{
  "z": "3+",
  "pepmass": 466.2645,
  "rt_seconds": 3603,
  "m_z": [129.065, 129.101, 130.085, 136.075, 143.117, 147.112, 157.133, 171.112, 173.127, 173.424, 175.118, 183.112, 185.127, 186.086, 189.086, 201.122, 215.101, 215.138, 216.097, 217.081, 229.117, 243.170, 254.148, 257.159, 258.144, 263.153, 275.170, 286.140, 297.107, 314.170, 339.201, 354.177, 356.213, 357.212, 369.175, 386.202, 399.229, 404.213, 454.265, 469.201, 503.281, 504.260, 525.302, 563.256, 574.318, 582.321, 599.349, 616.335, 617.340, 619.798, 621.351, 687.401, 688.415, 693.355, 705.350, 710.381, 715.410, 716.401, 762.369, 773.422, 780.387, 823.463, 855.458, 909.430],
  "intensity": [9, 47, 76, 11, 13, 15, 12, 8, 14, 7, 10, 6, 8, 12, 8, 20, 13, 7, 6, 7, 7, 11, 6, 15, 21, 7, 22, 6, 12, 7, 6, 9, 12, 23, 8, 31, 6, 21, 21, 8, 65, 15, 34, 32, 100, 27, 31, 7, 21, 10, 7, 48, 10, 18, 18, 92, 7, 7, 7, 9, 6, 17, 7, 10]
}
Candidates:
#1 KLDPAGQLAVEQK [99%]
Modified residues: none
Calculated monoisotopic mass: 1395.7722 Da
Mass error: -0.4 ppm
Protein: 4Fe-4S binding domain protein (CLOSTASPAR_00213, C0CTB5)
Measured neutral mass: 1395.772 Da
Ion assignments: y1+ 147.112 | y2+ 275.170 | y3+ 404.213 | y4+ 503.281 | y5+ 574.318 | y6+ 687.401 | b3+ 357.212 | b4+ 454.265 | b5+ 525.302 | b5++ 263.153 | b6+ 582.321 | b7+ 710.381 | b8+ 823.463 | y1-H2O+ 129.101 | y1-NH3+ 130.085 | y2-H2O+ 257.159 | y2-NH3+ 258.144 | y3-H2O+ 386.202 | y7-H2O++ 399.229 | y8-NH3+ 855.458 | b3-H2O+ 339.201 | b5-H2O++ 254.148 | b7-NH3+ 693.355 | internal-AG 129.065 | internal-AV-CO 143.117 | internal-LA-CO 157.133 | internal-AV 171.112 | internal-LA 185.127 | internal-GQ 186.086 | internal-LD-CO 201.122 | internal-LD 229.117 | internal-PAGQ 354.177

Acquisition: Sample details: material: cell lysate; treatment: vehicle (DMSO); time: 4 h. The proteins had been digested by trypsin. The instrument was Orbitrap Fusion.